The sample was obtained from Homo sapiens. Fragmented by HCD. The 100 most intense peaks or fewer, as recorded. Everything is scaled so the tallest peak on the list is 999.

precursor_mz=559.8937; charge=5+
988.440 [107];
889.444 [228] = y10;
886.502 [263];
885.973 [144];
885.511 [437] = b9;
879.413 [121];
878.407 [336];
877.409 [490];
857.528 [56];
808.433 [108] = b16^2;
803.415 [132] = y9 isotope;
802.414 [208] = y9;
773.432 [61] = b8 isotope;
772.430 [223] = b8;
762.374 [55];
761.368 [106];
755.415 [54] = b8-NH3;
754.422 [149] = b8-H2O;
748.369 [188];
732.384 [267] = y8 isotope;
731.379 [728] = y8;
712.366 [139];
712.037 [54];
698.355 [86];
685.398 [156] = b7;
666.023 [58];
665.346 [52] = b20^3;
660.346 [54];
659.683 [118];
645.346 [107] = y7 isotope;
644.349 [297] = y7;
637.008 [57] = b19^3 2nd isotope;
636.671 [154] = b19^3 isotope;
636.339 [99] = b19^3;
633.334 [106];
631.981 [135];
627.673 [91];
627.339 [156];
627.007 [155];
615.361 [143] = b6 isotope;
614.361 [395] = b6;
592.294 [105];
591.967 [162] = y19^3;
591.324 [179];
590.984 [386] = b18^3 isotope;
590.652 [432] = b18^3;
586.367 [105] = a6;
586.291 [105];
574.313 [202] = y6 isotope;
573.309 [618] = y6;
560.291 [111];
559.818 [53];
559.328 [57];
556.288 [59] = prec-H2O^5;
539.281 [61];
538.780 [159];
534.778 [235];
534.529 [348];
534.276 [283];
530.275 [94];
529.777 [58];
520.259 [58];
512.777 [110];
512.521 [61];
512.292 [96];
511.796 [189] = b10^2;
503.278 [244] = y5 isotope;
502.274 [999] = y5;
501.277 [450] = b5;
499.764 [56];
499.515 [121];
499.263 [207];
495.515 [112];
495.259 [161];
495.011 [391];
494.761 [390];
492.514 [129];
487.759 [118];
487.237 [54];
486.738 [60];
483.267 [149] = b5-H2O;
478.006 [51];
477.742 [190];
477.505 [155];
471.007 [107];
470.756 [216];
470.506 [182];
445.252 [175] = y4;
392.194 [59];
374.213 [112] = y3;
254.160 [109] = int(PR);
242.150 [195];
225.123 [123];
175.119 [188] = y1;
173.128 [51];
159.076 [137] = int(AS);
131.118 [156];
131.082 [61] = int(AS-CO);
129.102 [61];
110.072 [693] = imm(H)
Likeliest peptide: RSLGSLASLHPRPGEGPGHSASAAGAQAR (very strong, 99%)
Elemental formula: C116H191N43O38 | Intensity explained: 53% | Protein: Zinc finger protein 219 (ZNF219, Q9P2Y4) | Position in protein: 444-472 | Taxon: Homo sapiens | Measured neutral mass: 2794.432 Da